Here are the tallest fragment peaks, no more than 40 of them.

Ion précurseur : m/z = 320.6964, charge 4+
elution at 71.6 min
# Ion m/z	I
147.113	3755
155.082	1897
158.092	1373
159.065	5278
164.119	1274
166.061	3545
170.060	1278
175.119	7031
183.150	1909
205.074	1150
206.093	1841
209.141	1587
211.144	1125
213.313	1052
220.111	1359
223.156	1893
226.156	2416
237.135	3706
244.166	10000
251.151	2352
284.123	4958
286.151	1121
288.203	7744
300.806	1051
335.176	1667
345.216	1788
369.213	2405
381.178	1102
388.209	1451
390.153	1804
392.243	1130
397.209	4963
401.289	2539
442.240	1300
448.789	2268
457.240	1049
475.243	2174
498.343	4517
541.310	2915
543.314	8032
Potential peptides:
1. IHHSPPLPILR: 0.98
Modified residues: none | Molecular formula: C60H98N18O13 | Theoretical neutral mass: 1278.7561 Da | Error: +0.3 ppm | Intensity explained: 29% | Backbone bonds with an ion: 8 of 10 | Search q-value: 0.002 | Organism: Rattus norvegicus | Observed mass: 1278.756 Da | Order not shown by the fragments: I1-H2
Peak assignments:
175.119	y(1)
288.203	y(2)
401.289	y(3)
498.343	y(4)
251.151	b(2)
388.209	b(3)
475.243	b(4)
335.176	b(6)²⁺
158.092	y(1)-NH3
223.156	a(2)

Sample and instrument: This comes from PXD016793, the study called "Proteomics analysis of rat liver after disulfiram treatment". The sample under study is from Rattus norvegicus. Conditions of this sample: strain: Sprague-Dawley; material: liver; treatment: disulfiram; dose: 100 mg/kg body weight; medium: standard diet; time: 12 weeks. Enzyme: trypsin. Acquisition: HCD on Q Exactive.